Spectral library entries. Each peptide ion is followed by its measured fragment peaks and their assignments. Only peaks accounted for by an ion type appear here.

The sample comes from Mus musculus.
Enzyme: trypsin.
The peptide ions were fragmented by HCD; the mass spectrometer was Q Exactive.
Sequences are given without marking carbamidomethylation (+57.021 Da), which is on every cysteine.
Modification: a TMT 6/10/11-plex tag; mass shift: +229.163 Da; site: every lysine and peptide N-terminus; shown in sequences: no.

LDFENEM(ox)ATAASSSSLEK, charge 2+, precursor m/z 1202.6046
m/z:120.081 I:3.2 assignment:immonium F,
m/z:173.092 I:1.1 assignment:internal AT,
m/z:230.171 I:100.0 assignment:whole tag,
m/z:263.103 I:1.1 assignment:internal DF,
m/z:315.260 I:17.8 assignment:a1,
m/z:343.255 I:18.2 assignment:b1,
m/z:376.276 I:46.0 assignment:y1,
m/z:430.287 I:2.0 assignment:a2,
m/z:458.282 I:88.4 assignment:b2,
m/z:487.309 I:1.9 assignment:y2-H2O,
m/z:505.319 I:18.2 assignment:y2,
m/z:577.356 I:10.4 assignment:a3,
m/z:605.350 I:15.0 assignment:b3,
m/z:618.404 I:8.5 assignment:y3,
m/z:705.436 I:10.7 assignment:y4,
m/z:734.393 I:15.7 assignment:b4,
m/z:792.467 I:9.9 assignment:y5,
m/z:820.442 I:7.3 assignment:a5,
m/z:848.435 I:14.4 assignment:b5,
m/z:879.500 I:11.6 assignment:y6,
m/z:948.520 I:1.7 assignment:y7-H2O,
m/z:949.481 I:9.5 assignment:a6,
m/z:966.531 I:13.9 assignment:y7,
m/z:977.479 I:19.1 assignment:b6,
m/z:1037.568 I:9.5 assignment:y8,
m/z:1060.509 I:6.8 assignment:b7-CH4SO,
m/z:1108.606 I:9.4 assignment:y9,
m/z:1131.555 I:5.3 assignment:b8-CH4SO,
m/z:1170.602 I:10.2 assignment:precursor-CH4SO 2+,
m/z:1171.107 I:25.5 assignment:precursor-CH4SO 2+ iso1,
m/z:1209.651 I:4.7 assignment:y10,
m/z:1232.604 I:1.1 assignment:b9-CH4SO,
m/z:1280.688 I:4.5 assignment:y11,
m/z:1303.642 I:1.5 assignment:b10-CH4SO,
m/z:1363.735 I:6.6 assignment:y12-CH4SO,
m/z:1374.681 I:1.5 assignment:b11-CH4SO
Match probability: 99%

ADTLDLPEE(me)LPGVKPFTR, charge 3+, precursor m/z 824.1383
m/z:120.081 I:5.1 assignment:immonium F,
m/z:155.082 I:4.0 assignment:internal PG,
m/z:175.119 I:12.8 assignment:y1,
m/z:199.108 I:17.7 assignment:internal PE-CO,
m/z:211.144 I:3.7 assignment:internal LP,
m/z:227.103 I:37.0 assignment:internal PE,
m/z:230.171 I:49.8 assignment:whole tag,
m/z:273.213 I:5.0 assignment:a1,
m/z:301.208 I:9.3 assignment:b1,
m/z:330.166 I:3.4 assignment:internal DTL,
m/z:340.187 I:2.5 assignment:internal LPE,
m/z:370.161 I:21.5 assignment:internal PEE(me),
m/z:416.235 I:29.7 assignment:b2,
m/z:483.247 I:4.6 assignment:internal LPEE(me),
m/z:489.289 I:2.5 assignment:a3,
m/z:503.261 I:3.3 assignment:y4-NH3,
m/z:514.358 I:3.1 assignment:internal GVK,
m/z:517.283 I:17.5 assignment:b3,
m/z:520.289 I:17.2 assignment:y4,
m/z:557.337 I:2.4 assignment:y8-NH3 2+,
m/z:565.848 I:34.5 assignment:y8 2+,
m/z:602.371 I:4.4 assignment:a4,
m/z:611.409 I:17.6 assignment:internal PGVK,
m/z:622.389 I:4.0 assignment:y9 2+,
m/z:622.891 I:4.4 assignment:y9 2+ iso1,
m/z:630.367 I:10.6 assignment:b4,
m/z:727.384 I:2.7 assignment:b5-H2O,
m/z:745.394 I:100.0 assignment:b5,
m/z:806.969 I:4.6 assignment:y12 2+,
m/z:830.484 I:4.0 assignment:a6,
m/z:840.465 I:2.5 assignment:b6-H2O,
m/z:858.478 I:52.1 assignment:b6,
m/z:863.511 I:2.6 assignment:y13 2+,
m/z:864.009 I:3.6 assignment:y13 2+ iso1,
m/z:877.547 I:5.1 assignment:y5,
m/z:955.534 I:3.3 assignment:b7,
m/z:1033.640 I:5.9 assignment:y7,
m/z:1084.575 I:13.2 assignment:b8,
m/z:1113.666 I:6.4 assignment:y8-NH3,
m/z:1130.691 I:45.4 assignment:y8,
m/z:1227.634 I:3.7 assignment:b9,
m/z:1243.773 I:5.4 assignment:y9,
m/z:1612.937 I:3.2 assignment:y12,
m/z:1613.931 I:5.2 assignment:y12 iso1
Match probability: 85%